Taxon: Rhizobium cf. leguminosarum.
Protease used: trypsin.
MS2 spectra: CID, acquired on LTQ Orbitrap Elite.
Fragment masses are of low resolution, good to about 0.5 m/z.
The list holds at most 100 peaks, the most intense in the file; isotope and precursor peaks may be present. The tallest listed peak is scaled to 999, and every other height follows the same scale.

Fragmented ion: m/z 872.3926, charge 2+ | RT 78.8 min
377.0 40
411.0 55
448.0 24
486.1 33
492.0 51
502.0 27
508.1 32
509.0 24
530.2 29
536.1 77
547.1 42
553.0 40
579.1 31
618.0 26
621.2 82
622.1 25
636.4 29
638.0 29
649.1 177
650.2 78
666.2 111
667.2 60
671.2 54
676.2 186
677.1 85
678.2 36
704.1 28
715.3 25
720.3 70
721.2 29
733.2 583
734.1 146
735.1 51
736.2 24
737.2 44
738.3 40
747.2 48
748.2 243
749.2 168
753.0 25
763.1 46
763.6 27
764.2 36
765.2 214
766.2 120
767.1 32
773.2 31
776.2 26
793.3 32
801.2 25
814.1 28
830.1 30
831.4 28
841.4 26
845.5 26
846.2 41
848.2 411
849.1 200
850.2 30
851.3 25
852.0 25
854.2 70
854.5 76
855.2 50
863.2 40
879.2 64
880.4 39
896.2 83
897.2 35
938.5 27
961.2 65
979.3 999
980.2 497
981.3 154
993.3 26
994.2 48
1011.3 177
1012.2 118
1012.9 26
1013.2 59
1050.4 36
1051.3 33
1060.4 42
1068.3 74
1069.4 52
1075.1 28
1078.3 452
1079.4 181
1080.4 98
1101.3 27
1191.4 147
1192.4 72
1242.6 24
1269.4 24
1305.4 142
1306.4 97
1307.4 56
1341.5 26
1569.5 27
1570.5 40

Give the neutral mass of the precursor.
1742.771 Da, calculated as (m/z − 1.00728) × 2.

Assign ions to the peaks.
377.0	y3
492.0	y4
579.1	y5
676.2	y6
733.2	y7
848.2	y8
979.3	y9
1078.3	y10
1191.4	y11
1305.4	y12
553.0	b5
666.2	b6
765.2	b7
896.2	b8
1011.3	b9
1068.3	b10
1569.5	b15
715.3	y7-H2O
830.1	y8-H2O
961.2	y9-H2O
1060.4	y10-H2O
536.1	b5-NH3
649.1	b6-NH3
747.2	b7-H2O
748.2	b7-NH3
879.2	b8-NH3
993.3	b9-H2O
994.2	b9-NH3
1050.4	b10-H2O
411.0	a4
737.2	a7
650.2	b6-NH3+i
667.2	b6+i
677.1	y6+i
734.1	y7+i
766.2	b7+i
849.1	y8+i
880.4	b8-NH3+i
897.2	b8+i
980.2	y9+i
1012.2	b9+i
1069.4	b10+i
1079.4	y10+i
1192.4	y11+i
1306.4	y12+i

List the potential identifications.
AFGYNLVMDGPSDAMR [0.99]